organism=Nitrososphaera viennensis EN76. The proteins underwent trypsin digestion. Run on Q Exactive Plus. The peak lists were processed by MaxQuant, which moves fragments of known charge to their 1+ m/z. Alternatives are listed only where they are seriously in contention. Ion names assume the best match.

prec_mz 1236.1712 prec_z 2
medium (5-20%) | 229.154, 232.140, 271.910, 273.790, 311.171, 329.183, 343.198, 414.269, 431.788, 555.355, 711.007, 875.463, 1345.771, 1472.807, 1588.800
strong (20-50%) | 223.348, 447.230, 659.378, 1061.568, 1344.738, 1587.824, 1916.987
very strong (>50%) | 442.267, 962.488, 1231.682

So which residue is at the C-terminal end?
That is arginine (R).

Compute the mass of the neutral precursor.
Mass (neutral) 2470.328 Da, computed as (m/z − 1.00728) × 2.

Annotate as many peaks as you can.
y2	232.14
y4	447.23
y6	659.38
y8	875.46
y9	962.49
y10	1061.57
y12	1231.68
y13	1344.74
y14	1472.81
y15	1587.82
y18	1916.99
b3	329.18
b4	442.27
b5	555.36
b3-H2O	311.17
a4	414.27
TQI internal	343.20

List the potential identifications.
VTQIISELDQLGLVSTDIVSQGR (prob. 99%)

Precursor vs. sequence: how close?
Taking 1236.1712 as the calculated m/z, the error equals 0.0 ppm.

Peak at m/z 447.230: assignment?
The signal at m/z 447.230 corresponds to y4, namely the last 4 residues (SQGR), charge 1+.